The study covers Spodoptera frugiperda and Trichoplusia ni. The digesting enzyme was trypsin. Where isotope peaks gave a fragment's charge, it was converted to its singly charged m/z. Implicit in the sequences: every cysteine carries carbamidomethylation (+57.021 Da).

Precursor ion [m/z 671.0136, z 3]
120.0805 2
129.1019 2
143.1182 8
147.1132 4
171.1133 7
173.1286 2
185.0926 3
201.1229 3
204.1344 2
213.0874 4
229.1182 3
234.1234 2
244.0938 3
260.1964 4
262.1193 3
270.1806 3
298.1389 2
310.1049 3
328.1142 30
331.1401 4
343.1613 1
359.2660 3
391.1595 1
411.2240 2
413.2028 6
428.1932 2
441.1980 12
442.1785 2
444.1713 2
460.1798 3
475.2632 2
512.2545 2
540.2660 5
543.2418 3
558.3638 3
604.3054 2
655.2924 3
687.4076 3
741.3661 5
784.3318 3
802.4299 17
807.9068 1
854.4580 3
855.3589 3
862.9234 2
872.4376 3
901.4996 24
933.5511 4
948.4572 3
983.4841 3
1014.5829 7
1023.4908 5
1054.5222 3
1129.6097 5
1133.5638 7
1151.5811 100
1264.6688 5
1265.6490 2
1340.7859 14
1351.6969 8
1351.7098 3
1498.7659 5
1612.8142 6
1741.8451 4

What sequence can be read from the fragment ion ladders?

The neutral mass calculated from the precursor m/z 671.0136 and charge 3+ is 2010.019 Da.

y fragments, read from the C-terminus, starting with one water and one proton (19.018):
y1 147.1132: +128.0954 = K
y2 204.1344: +57.0212 = G
y4 475.2632: +271.1288 = a mass that would fit D + R
y5 604.3054: +129.0422 = E
y6 741.3661: +137.0607 = H
y7 854.4580: +113.0919 = L/I
y8 983.4841: +129.0261 = E
y9 1054.5222: +71.0381 = A
y10 1151.5811: +97.0589 = P
y11 1264.6688: +113.0877 = L/I
y12 1351.6969: +87.0281 = S
y13 1498.7659: +147.0690 = F
y14 1612.8142: +114.0483 = N
y15 1741.8451: +129.0309 = E
From the last y ion to the intact peptide (MH+): 269.18 = a mass that would fit L/I + R

Starting from a proton (1.007), the b series reads from the N-terminus:
b2 171.1133: +170.1060 = a mass that would fit A + V, or G + L/I
b3 270.1806: +99.0673 = V

These steps get as far as <gap 170.1060>VENFSLPAELHE<gap 271.1288>GK, leaving the gaps open. L stands for leucine or isoleucine, which have the same mass.

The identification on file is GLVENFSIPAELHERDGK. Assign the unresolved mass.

The gap of 170.1060 is GL, calculated 170.106.
The gap of 271.1288 is RD, calculated 271.128.
The peptide's calculated mass is 2010.017 Da.

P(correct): 99%
Annotated peaks:
* 120.0805 = Imm-F
* 129.1019 = y1-H2O
* 143.1182 = a2
* 147.1132 = y1
* 171.1133 = b2
* 173.1286 = SI-CO internal
* 201.1229 = SI internal
* 204.1344 = y2
* 229.1182 = VE internal
* 234.1234 = NF-CO internal
* 244.0938 = EN internal
* 262.1193 = NF internal
* 270.1806 = b3
* 298.1389 = PAE internal
* 343.1613 = VEN internal
* 391.1595 = ENF internal
* 411.2240 = IPAE internal
* 475.2632 = y4
* 604.3054 = y5
* 741.3661 = y6
* 854.4580 = y7
* 862.9234 = y15-NH3^2+
* 983.4841 = y8
* 1054.5222 = y9
* 1133.5638 = y10-H2O
* 1151.5811 = y10
* 1264.6688 = y11
* 1351.6969 = y12
* 1498.7659 = y13
* 1612.8142 = y14
* 1741.8451 = y15